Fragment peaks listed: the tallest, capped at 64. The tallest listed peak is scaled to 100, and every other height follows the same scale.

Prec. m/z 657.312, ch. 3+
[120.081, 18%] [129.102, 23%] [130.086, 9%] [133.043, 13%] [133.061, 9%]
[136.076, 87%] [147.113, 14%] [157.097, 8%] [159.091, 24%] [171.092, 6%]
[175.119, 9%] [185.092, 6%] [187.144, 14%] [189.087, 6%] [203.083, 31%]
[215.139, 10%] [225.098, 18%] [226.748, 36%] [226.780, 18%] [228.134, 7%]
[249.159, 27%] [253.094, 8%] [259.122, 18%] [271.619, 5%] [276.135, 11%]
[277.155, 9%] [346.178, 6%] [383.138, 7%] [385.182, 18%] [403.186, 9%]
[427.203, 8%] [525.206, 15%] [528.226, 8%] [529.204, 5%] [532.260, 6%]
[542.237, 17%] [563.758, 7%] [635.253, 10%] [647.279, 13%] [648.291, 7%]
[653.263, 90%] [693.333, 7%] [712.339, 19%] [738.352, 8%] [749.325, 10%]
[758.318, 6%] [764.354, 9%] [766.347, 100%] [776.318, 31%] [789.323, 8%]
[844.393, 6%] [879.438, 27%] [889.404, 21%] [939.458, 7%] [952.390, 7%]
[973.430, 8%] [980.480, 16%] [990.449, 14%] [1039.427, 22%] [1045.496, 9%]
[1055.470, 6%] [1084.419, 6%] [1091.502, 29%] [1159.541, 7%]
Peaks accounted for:
120.081	imm. F
187.144	int LT-CO
215.139	int LT
225.098	b2+
253.094	int HD
385.182	y3+
525.206	b5+
529.204	int EFDH
532.260	b10-H2O++
635.253	b6-H2O+
647.279	y5+
653.263	b6+
738.352	a7+
749.325	b7-NH3+
758.318	y6-H2O+
766.347	b7+
776.318	y6+
879.438	b8+
889.404	y7+
973.430	y8-NH3+
980.480	b9+
990.449	y8+
1091.502	y9+
Proposed peptide: SHDNAQLLTTIEFDHQT (confidence 0.99)
Mods: none; Calculated monoisotopic mass: 1968.9177 Da; Matched intensity: 47%; Precursor neutral mass: 1968.914 Da; Order taken from the database: S1-H2, D3-A5, F13-D14, H15-T17

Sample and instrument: The digest was prepared with trypsin. Measured on Orbitrap Exploris 480.